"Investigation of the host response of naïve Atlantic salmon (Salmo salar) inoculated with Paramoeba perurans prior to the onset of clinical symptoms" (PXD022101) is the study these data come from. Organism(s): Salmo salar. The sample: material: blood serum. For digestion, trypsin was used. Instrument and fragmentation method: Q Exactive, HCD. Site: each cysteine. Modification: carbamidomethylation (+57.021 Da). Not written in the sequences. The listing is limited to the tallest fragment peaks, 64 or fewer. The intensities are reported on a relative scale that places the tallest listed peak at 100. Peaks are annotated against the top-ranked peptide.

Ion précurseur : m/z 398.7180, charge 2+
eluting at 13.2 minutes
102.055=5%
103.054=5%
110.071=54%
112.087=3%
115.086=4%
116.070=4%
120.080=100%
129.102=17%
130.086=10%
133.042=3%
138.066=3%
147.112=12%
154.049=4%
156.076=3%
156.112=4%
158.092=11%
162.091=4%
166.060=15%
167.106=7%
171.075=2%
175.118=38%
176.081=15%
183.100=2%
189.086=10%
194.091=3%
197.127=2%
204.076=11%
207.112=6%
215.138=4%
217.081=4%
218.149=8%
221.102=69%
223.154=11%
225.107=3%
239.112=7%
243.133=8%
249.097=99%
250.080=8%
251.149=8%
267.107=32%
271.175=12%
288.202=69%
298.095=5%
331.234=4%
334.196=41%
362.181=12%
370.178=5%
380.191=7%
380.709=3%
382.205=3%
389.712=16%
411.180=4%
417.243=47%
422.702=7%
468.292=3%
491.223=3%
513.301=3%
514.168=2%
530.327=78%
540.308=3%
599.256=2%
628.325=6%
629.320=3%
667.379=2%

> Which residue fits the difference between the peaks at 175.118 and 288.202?
They sit 113.084 apart, and that matches leucine or isoleucine (L/I) (residue mass 113.084).

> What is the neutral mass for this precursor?
795.421 Da = 2 × (m/z − 1.00728).

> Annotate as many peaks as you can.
{"y1 +R": 175.118, "y2 +L": 288.202, "y3 +E": 417.243, "b4": 380.191, "y1-17": 158.092, "y2-17": 271.175, "b4-18": 362.181, "b5-18": 491.223, "precursor-18^2+": 389.712, "imm E": 102.055, "imm R-17": 112.087}

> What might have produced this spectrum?
QPPGELR - probable, 85% or something else - outside chance, 15%

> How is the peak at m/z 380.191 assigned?
That's b4 at m/z 380.191, in other words the first 4 residues (QPPG), charge 1+.

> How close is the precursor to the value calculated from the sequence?
Theoretical m/z = 398.7192, thus error = -3.1 ppm.